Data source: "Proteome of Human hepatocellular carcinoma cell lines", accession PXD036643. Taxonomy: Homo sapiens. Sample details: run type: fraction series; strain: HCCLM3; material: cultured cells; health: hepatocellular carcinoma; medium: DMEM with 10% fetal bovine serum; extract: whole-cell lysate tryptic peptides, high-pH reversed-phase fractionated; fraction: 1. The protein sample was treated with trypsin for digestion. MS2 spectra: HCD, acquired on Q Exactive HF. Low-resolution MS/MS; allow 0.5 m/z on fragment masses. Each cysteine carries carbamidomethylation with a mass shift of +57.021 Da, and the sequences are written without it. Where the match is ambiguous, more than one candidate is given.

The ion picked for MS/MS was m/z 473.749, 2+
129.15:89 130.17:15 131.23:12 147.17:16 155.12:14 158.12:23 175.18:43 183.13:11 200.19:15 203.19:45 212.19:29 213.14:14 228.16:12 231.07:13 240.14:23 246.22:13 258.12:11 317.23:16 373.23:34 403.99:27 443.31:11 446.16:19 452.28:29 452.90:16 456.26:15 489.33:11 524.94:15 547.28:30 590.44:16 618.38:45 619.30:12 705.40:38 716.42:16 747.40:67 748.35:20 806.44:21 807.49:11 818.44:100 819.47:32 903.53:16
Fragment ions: 175.18 = y1 +R, 246.22 = y2 +A, 317.23 = y3 +A, 446.16 = y4 +E, 547.28 = y5 +T, 618.38 = y6 +A, 747.40 = y7 +E, 818.44 = y8 +A, 200.19 = b2 +KA, 158.12 = y1-NH3, 228.16 = y2-H2O, 183.13 = b2-NH3, 619.30 = y6 M+1, 748.35 = y7 M+1, 819.47 = y8 M+1
Possible sequences:
1) KAEATEAAR - firm
Mods: none
Elemental formula: C38H67N13O15
Explained intensity: 45%
Bond coverage: 8 of 8
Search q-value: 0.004
Source protein: Plectin (PLEC, Q15149)
Residues: 2350-2358
Species: Homo sapiens
Measured neutral mass: 945.483 Da